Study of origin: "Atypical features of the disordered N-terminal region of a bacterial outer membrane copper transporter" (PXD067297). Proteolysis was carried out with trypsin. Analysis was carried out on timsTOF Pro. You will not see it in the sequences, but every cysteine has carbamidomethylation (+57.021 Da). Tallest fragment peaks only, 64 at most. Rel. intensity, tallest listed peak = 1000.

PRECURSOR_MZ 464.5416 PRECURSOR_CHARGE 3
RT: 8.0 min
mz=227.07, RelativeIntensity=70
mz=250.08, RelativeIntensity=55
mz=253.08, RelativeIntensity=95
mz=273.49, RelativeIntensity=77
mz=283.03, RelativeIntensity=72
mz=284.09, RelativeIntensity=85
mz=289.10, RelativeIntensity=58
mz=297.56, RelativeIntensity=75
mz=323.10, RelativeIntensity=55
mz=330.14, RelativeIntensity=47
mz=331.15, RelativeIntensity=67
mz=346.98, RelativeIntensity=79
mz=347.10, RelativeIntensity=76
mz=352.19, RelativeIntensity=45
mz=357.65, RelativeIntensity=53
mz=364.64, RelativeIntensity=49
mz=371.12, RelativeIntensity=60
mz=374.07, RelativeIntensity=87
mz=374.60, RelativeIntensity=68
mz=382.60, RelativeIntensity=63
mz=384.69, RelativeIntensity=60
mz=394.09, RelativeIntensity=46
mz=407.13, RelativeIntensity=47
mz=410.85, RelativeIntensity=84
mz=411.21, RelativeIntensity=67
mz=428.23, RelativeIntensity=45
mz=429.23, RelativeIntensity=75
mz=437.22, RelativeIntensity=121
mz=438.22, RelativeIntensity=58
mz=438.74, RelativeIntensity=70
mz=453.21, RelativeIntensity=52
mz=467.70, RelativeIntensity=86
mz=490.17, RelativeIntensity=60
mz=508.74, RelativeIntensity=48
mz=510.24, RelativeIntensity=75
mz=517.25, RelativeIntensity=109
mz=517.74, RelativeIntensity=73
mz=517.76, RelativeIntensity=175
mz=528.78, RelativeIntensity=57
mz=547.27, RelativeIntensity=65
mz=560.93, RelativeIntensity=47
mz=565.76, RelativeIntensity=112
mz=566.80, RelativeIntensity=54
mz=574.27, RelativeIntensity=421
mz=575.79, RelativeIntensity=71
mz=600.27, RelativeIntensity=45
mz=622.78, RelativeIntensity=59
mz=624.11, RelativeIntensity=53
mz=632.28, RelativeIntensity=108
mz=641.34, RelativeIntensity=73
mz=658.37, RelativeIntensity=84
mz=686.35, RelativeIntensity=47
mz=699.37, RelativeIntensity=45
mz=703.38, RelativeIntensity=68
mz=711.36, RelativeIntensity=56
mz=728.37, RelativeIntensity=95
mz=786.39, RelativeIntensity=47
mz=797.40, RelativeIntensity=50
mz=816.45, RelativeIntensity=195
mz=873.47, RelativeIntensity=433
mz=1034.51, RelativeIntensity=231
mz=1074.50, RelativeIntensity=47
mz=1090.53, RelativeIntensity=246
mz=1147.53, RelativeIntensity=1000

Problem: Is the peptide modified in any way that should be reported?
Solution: No modification to report.

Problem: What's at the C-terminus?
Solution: The residue is arginine (R).

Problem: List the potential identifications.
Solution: EDGGCGASNVNRR (near certain, 99%)

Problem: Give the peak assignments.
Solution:
- y5, 658.37
- y7, 816.45
- y8, 873.47
- y9^2, 517.25
- y10, 1090.53
- y11, 1147.53
- y11^2, 574.27
- y3-NH3, 428.23
- y5-NH3, 641.34
- y6-NH3, 728.37
- y9-NH3^2, 508.74
- y11-NH3^2, 565.76
- y12-H2O^2, 622.78
- b2-H2O, 227.07
- b3-H2O, 284.09
- CGA internal, 289.10
- GASN internal, 330.14

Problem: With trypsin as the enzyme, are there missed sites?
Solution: 1 missed, following R12.

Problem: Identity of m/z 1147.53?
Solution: m/z 1147.53 = y11; the last 11 residues (GGCGASNVNRR), charge 1+.

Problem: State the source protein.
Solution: Outer membrane protein (CCNA_03669, A0A0H3CC64), residues 73 to 85.